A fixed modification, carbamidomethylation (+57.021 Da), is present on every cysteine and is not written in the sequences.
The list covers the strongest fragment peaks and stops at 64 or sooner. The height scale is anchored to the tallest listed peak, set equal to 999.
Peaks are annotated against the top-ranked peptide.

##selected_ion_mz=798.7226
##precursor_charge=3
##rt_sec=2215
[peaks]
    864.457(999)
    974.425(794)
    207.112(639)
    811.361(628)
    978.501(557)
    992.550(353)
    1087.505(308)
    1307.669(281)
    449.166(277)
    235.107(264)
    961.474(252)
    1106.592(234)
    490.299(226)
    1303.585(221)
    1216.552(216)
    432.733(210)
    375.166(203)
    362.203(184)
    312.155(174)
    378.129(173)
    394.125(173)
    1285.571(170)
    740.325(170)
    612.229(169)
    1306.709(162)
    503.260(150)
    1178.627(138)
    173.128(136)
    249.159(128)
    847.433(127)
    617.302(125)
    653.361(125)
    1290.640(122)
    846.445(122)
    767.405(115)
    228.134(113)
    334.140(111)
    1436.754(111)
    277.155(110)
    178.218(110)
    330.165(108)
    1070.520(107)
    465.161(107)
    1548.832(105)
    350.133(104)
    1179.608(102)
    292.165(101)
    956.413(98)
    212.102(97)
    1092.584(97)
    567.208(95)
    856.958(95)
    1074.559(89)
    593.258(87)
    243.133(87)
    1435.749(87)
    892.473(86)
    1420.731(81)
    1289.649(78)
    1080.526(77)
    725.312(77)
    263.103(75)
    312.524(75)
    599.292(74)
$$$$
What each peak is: internal AY-CO at 207.112; internal NP at 212.102; internal IN at 228.134; internal AY at 235.107; internal LE at 243.133; internal YL-CO at 249.159; internal DF at 263.103; internal YL at 277.155; internal YK at 292.165; internal LES-H2O at 312.155; internal LES at 330.165; internal DFA at 334.140; internal AYD at 350.133; y3 at 362.203; internal PNY at 375.166; internal DDF at 378.129; internal YDD at 394.125; y7 2+ at 432.733; internal DDFA at 449.166; internal AYDD at 465.161; y4 at 490.299; internal PNYK at 503.260; b5 at 593.258; internal PNYKN at 617.302; y5 at 653.361; b6 at 740.325; y6 at 767.405; b7 at 811.361; y7-H2O at 846.445; y7-NH3 at 847.433; y7 at 864.457; b8-H2O at 956.413; y8-NH3 at 961.474; b8 at 974.425; y8 at 978.501; y9-NH3 at 1074.559; b9 at 1087.505; y10 at 1178.627; b10 at 1216.552; b11-H2O at 1285.571; y11-H2O at 1289.649; y11-NH3 at 1290.640; b11 at 1303.585; y11 at 1307.669; y12 at 1420.731
Match: KAYDDFAYLESINPNYKNTK [99%]
Mods: none | Formula: C109H160N26O35 | Mass error: -3.3 ppm | Taxon: Flavobacterium johnsoniae | Observed mass: 2393.146 Da

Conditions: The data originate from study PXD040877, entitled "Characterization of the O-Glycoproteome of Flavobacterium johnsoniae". Taxonomy: Flavobacterium johnsoniae UW101. The sample: strain: UW101; extract: SDS-PAGE gel bands, trypsin digest. The peptides come from proteins digested with trypsin. For these measurements the instrument was Orbitrap Fusion Lumos.